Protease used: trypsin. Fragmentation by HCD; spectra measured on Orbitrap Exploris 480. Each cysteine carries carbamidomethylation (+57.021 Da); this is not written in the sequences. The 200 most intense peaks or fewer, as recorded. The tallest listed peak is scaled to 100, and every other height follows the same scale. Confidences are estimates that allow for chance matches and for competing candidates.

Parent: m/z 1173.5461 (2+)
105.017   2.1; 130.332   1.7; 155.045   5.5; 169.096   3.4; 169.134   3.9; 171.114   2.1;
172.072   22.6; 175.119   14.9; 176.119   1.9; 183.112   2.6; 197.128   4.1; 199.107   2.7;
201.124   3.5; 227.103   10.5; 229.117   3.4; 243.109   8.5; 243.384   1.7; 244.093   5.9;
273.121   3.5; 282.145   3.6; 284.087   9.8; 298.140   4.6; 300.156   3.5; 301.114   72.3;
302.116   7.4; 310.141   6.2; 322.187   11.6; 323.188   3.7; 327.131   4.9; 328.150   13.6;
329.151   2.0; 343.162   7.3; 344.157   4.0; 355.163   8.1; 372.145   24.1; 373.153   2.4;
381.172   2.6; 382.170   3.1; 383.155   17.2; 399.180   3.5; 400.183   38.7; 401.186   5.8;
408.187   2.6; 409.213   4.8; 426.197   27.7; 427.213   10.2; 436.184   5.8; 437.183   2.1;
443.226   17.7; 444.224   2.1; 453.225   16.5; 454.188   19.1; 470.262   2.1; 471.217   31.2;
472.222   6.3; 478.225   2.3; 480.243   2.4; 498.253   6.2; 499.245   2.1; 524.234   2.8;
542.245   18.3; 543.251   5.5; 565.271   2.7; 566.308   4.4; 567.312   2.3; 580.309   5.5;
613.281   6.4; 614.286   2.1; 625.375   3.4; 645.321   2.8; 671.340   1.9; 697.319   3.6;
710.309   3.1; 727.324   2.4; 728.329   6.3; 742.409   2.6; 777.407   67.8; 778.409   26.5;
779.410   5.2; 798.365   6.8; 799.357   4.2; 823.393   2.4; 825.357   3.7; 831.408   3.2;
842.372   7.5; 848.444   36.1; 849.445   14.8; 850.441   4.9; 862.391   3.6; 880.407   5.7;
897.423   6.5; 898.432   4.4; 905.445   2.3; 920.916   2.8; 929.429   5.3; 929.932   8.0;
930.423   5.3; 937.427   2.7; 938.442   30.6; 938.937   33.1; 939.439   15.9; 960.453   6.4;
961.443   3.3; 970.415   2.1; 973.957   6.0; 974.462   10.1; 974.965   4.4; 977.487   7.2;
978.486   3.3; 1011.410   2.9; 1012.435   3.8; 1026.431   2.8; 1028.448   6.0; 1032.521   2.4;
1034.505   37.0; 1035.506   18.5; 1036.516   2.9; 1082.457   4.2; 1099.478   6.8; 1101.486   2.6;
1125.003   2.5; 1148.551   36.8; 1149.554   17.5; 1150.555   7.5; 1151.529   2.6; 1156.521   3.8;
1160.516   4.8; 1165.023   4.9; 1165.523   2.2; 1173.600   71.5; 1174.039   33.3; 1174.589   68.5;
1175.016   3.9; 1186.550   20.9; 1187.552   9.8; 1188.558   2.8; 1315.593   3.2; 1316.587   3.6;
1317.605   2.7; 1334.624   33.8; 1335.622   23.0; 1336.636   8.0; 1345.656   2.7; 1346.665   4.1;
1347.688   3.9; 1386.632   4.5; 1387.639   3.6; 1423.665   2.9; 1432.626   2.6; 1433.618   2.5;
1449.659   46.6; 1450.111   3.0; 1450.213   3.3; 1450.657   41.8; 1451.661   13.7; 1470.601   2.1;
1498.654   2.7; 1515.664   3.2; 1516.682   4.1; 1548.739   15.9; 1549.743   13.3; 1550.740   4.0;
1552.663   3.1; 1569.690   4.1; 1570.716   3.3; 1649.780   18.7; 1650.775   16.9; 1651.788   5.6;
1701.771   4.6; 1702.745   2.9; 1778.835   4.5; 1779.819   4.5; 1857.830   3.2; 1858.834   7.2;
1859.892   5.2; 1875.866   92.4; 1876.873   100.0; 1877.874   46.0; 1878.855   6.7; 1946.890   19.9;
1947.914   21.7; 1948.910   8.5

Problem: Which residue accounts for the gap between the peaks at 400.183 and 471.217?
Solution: The distance between the peaks is 71.034, which fits the residue mass of alanine (A), 71.037.

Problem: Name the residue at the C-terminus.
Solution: Arginine, symbol R.

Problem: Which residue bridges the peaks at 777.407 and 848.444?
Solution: The peaks are 71.037 apart, matching alanine (A) with residue mass 71.037.

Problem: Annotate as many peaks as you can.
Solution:
m/z 175.119: y1 +R
m/z 322.187: y2 +F
m/z 453.225: y3 +M
m/z 566.308: y4 +L
m/z 777.407: y6 +PN
m/z 848.444: y7 +A
m/z 977.487: y8 +E
m/z 1034.505: y9 +G
m/z 1148.551: y10 +N
m/z 1334.624: y11 +W
m/z 1449.659: y12 +D
m/z 1548.739: y13 +V
m/z 1649.780: y14 +T
m/z 1778.835: y15 +E
m/z 1875.866: y16 +P
m/z 938.442: y16++
m/z 1946.890: y17 +A
m/z 973.957: y17++
m/z 172.072: b2 +GN
m/z 301.114: b3 +E
m/z 400.183: b4 +V
m/z 471.217: b5 +A
m/z 697.319: b7 +PE
m/z 798.365: b8 +T
m/z 897.423: b9 +V
m/z 1498.654: b14
m/z 1569.690: b15 +A
m/z 831.408: y7-NH3
m/z 960.453: y8-NH3
m/z 1432.626: y12-NH3
m/z 1857.830: y16-H2O
m/z 1858.834: y16-NH3
m/z 929.429: y16-H2O++
m/z 929.932: y16-NH3++
m/z 155.045: b2-NH3
m/z 284.087: b3-NH3
m/z 382.170: b4-H2O
m/z 383.155: b4-NH3
m/z 454.188: b5-NH3
m/z 880.407: b9-NH3
m/z 1552.663: b15-NH3
m/z 273.121: a3
m/z 443.226: a5
m/z 1165.023: parent-NH3++
m/z 169.096: int. AP
m/z 171.114: int. VA
m/z 183.112: int. TV-H2O
m/z 199.107: int. PE-CO
m/z 201.124: int. TV
m/z 227.103: int. PE
m/z 229.117: int. EV
m/z 244.093: int. NE
m/z 282.145: int. EVA-H2O
m/z 298.140: int. APE
m/z 300.156: int. EVA
m/z 310.141: int. PET-H2O
m/z 328.150: int. PET
m/z 343.162: int. NEV
m/z 355.163: int. GEAP
m/z 542.245: int. PETVD
m/z 728.329: int. PETVDW
m/z 302.116: b3 iso1
m/z 323.188: y2 iso1
m/z 329.151: int. PET iso1
m/z 401.186: b4 iso1
m/z 472.222: b5 iso1
m/z 543.251: int. PETVD iso1
m/z 567.312: y4 iso1
m/z 778.409: y6 iso1
m/z 779.410: y6 iso2
m/z 849.445: y7 iso1
m/z 898.432: b9 iso1
m/z 938.937: y16++ iso1
m/z 939.439: y16++ iso2
m/z 974.462: y17++ iso1
m/z 974.965: y17++ iso2
m/z 978.486: y8 iso1
m/z 1035.506: y9 iso1
m/z 1036.516: y9 iso2
m/z 1149.554: y10 iso1
m/z 1150.555: y10 iso2
m/z 1165.523: parent-NH3++ iso1
m/z 1335.622: y11 iso1
m/z 1336.636: y11 iso2
m/z 1433.618: y12-NH3 iso1
m/z 1450.657: y12 iso1
m/z 1451.661: y12 iso2
m/z 1549.743: y13 iso1
m/z 1550.740: y13 iso2
m/z 1650.775: y14 iso1
m/z 1651.788: y14 iso2
m/z 1876.873: y16 iso1
m/z 1877.874: y16 iso2

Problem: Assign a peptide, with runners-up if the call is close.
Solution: GNEVAPETVDWNGEAPNLMFR, near certain

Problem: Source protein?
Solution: L,D-TPase catalytic domain-containing protein (RL1618A, Q1MIU6, Rhizobium johnstonii), residues 281 to 301; it is shared, with other genes numbering 1.

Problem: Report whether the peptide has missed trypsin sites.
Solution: Missed cleavages: none.